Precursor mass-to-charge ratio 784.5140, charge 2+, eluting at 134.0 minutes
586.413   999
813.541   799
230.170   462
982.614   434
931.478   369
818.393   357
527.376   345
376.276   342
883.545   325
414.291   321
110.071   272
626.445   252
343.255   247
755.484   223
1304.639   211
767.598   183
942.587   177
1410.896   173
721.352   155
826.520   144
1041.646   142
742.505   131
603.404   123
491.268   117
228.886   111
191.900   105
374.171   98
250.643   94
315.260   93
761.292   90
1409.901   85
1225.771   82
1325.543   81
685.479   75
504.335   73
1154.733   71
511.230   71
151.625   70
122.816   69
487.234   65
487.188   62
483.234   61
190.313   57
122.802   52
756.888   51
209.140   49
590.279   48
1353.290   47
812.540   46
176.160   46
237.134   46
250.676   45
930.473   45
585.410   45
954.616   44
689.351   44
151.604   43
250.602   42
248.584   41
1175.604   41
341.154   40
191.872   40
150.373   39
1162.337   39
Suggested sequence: [TMT6plex]-LALVEAGVPIK[TMT6plex] (99%)
Mods: a TMT 6/10/11-plex tag on the N-terminus and a TMT 6/10/11-plex tag on K11
Monoisotopic mass: 1567.0115 Da
Matched intensity: 59%
Bond coverage: 9 of 10
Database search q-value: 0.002
Taxon: Lacticaseibacillus rhamnosus
Precursor neutral mass: 1567.013 Da
Residues the ladder does not order: P9-I10
Marked peaks: y3 at 586.413; y6 at 813.541; cleaved tag at 230.170; b8 at 982.614; b3 at 527.376; y1 at 376.276; b7 at 883.545; b2 at 414.291; b4 at 626.445; b1 at 343.255; b5 at 755.484; y7 at 942.587; b6 at 826.520; y8 at 1041.646; y5 at 742.505; a1 at 315.260; y10 at 1225.771; y4 at 685.479; y9 at 1154.733; a8 at 954.616

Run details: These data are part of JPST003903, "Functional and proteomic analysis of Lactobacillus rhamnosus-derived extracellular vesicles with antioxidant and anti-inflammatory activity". The sample material stems from Lacticaseibacillus rhamnosus. Sample conditions: strain: BS-Pro-8 (KCTC 15876BP); material: bacterial vesicles (extracellular vesicles and cell-derived vesicles, pooled); method: TMT 6-plex, nano-LC C18, Orbitrap Exploris 480; tmt channels: extracellular vesicles and cell-derived vesicles. For digestion, trypsin was used. Fragmentation = HCD.